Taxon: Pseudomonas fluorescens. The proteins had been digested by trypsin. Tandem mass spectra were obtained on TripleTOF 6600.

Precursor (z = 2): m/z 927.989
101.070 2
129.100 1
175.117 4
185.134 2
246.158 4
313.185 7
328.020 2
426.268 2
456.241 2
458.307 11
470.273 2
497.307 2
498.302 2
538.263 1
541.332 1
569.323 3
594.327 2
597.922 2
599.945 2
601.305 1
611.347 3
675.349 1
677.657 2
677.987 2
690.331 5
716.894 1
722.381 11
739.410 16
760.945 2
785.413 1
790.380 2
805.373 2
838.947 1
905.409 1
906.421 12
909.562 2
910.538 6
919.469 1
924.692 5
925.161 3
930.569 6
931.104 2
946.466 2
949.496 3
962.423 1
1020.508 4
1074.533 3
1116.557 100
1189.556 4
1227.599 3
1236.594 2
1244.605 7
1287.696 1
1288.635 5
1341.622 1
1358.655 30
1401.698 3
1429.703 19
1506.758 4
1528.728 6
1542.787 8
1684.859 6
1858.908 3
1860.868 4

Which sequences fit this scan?
LAQLANQPITDESLDAR
Match probability: 90%

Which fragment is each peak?
101.070 = immonium Q, 175.117 = y1+, 246.158 = y2+, 313.185 = b3+, 426.268 = b4+, 497.307 = b5+, 594.327 = b6-NH3+, 611.347 = b6+, 690.331 = y6+, 722.381 = b7-NH3+, 739.410 = b7+, 805.373 = y7+, 906.421 = y8+, 919.469 = precursor-NH3++, 1116.557 = y10+, 1227.599 = y11-NH3+, 1244.605 = y11+, 1341.622 = y12-NH3+, 1358.655 = y12+, 1429.703 = y13+, 1542.787 = y14+

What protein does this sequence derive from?
Uncharacterized protein (PS683_02137, A0A5E6SBQ3), residues 420 to 436; number of other genes with the same peptide: 3.

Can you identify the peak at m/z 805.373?
The peak at m/z 805.373 belongs to y7+, i.e. the last 7 residues (DESLDAR), charge 1+.

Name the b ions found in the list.
b3, b4, b5, b6 and b7.

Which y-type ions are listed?
y1, y2, y6, y7, y8, y10, y11, y12, y13 and y14.